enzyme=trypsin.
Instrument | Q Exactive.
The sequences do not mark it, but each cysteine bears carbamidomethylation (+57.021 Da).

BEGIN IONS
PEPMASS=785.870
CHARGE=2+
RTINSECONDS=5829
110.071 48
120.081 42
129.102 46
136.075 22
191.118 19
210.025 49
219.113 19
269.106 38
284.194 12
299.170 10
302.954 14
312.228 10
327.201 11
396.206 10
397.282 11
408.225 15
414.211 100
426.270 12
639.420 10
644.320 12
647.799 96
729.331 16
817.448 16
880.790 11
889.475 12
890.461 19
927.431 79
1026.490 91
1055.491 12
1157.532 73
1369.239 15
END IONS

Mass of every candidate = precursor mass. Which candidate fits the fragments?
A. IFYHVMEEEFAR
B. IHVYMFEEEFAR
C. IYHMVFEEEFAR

Candidate C.

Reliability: 99%
Identified fragments: 927.431: y7+ | 1026.490: y8+ | 1157.532: y9+ | 647.799: y10++ | 729.331: y11++ | 414.211: b3+ | 644.320: b5+ | 396.206: b6++ | 191.118: FA-CO internal | 219.113: FA internal | 269.106: HM internal | 110.071: imm H | 120.081: imm F | 136.075: imm Y